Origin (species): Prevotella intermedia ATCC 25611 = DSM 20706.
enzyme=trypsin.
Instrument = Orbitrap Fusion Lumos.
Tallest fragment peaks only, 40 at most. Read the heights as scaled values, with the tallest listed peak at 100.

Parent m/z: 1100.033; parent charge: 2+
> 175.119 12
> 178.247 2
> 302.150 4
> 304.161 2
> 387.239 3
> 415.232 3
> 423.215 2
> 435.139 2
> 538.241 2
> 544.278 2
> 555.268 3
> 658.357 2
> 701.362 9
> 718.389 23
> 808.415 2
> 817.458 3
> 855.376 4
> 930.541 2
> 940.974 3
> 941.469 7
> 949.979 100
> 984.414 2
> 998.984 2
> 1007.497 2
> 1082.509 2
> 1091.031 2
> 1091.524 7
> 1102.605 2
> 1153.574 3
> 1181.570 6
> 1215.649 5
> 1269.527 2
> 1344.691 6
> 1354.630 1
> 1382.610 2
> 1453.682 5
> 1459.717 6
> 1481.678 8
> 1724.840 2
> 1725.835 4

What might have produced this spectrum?
* GQDPWRDENGNLVPGFIER	0.99

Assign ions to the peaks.
y(1)+ at 175.119 | internal PGF at 302.150 | y(2)+ at 304.161 | internal PGFI at 415.232 | internal PGFIE at 544.278 | internal DPWR at 555.268 | y(6)-NH3+ at 701.362 | y(6)+ at 718.389 | y(14)++ at 808.415 | y(7)+ at 817.458 | b(7)+ at 855.376 | y(8)+ at 930.541 | y(16)-H2O++ at 940.974 | y(16)-NH3++ at 941.469 | y(16)++ at 949.979 | b(8)+ at 984.414 | y(17)-NH3++ at 998.984 | y(17)++ at 1007.497 | p-H2O++ at 1091.031 | p-NH3++ at 1091.524 | y(11)+ at 1215.649 | b(11)+ at 1269.527 | y(12)+ at 1344.691 | b(12)+ at 1382.610 | a(13)+ at 1453.682 | y(13)+ at 1459.717 | b(13)+ at 1481.678

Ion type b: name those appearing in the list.
b7, b8, b11, b12 and b13.

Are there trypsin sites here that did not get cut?
Yes: after R6 (1 in all).

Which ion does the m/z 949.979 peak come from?
For m/z 949.979, the assignment is y(16)++: the last 16 residues (PWRDENGNLVPGFIER), charge 2+.